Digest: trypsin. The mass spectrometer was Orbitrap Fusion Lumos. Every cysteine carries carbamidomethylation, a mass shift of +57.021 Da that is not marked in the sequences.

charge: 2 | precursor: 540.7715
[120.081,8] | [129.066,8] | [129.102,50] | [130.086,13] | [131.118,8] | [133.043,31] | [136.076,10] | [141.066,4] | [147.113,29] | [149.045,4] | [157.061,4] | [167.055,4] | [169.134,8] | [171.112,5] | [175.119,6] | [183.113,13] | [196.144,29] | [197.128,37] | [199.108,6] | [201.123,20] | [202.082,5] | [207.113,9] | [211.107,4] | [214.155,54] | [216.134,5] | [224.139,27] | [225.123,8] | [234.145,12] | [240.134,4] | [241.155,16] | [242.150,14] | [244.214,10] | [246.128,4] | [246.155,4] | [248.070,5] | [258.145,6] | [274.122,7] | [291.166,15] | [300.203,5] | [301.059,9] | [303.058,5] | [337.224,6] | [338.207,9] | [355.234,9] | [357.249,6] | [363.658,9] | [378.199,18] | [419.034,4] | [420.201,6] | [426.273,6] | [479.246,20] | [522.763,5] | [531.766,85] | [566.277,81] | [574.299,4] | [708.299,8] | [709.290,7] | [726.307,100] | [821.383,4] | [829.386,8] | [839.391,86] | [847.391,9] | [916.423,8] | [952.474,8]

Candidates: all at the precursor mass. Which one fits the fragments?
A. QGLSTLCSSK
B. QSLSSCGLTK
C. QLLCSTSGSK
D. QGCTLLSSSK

QLLCSTSGSK, listed as C.

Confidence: 0.99
Fragment ions: y1-H2O (129.102), y1-NH3 (130.086), Imm-C(cam) (133.043), y1 (147.113), a2 (214.155), y2-H2O (216.134), b2-H2O (224.139), b2-NH3 (225.123), y2 (234.145), b2 (242.150), int(LC-CO) (246.128), int(CS) (248.070), int(LC) (274.122), y3 (291.166), b3-H2O (337.224), b3-NH3 (338.207), b3 (355.234), y7 2+ (363.658), y4 (378.199), y8 2+ (420.201), y5 (479.246), prec-H2O 2+ (531.766), y6 (566.277), y7-H2O (708.299), y7 (726.307), y8-H2O (821.383), b8-H2O (829.386), y8 (839.391), b8 (847.391), b9-H2O (916.423), y9 (952.474)